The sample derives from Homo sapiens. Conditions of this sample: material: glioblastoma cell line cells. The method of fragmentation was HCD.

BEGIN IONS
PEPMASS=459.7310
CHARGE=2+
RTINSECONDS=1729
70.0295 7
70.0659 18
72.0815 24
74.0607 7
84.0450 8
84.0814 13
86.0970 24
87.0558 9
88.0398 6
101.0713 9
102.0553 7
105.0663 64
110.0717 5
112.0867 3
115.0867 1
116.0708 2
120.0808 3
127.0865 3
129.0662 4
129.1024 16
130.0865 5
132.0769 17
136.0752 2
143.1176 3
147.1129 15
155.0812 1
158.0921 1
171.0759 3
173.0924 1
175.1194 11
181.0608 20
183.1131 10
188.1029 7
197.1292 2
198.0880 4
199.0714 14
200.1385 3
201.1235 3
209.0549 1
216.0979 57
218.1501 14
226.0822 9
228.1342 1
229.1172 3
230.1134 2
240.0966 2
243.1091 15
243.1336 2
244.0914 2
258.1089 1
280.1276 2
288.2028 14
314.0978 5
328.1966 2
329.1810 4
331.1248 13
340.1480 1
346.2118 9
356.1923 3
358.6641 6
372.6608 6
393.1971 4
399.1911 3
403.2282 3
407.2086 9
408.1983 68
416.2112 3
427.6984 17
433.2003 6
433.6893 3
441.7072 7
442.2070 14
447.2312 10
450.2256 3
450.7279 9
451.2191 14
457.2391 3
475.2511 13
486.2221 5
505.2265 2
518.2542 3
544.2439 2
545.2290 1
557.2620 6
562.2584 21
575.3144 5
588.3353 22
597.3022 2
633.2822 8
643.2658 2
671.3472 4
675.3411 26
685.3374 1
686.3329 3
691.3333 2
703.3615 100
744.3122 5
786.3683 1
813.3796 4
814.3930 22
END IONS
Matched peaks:
mz,ion
147.1129,y1 +K
218.1501,y2 +A
346.2118,y3 +Q
475.2511,y4 +E
588.3353,y5 +L
703.3615,y6 +D
416.2112,y7++ +Q
216.0979,b2 +SQ
331.1248,b3 +D
129.1024,y1-H2O
130.0865,y1-NH3
200.1385,y2-H2O
201.1235,y2-NH3
328.1966,y3-H2O
329.1810,y3-NH3
457.2391,y4-H2O
686.3329,y6-NH3
814.3930,y7-NH3
407.2086,y7-H2O++
198.0880,b2-H2O
199.0714,b2-NH3
314.0978,b3-NH3
188.1029,a2
450.7279,precursor-H2O++
451.2191,precursor-NH3++
486.2221,int(QDLE)
84.0450,Imm-E-H2O
84.0814,Imm-K-NH3
86.0970,Imm-L/I
88.0398,Imm-D
101.0713,Imm-Q
102.0553,Imm-E
Candidate: SQDLEQAK
How sure: 0.99
Could also be: none
Chemical formula: C37H63N11O16; Backbone bonds with an ion: 7 of 7; Neutral mass: 917.447 Da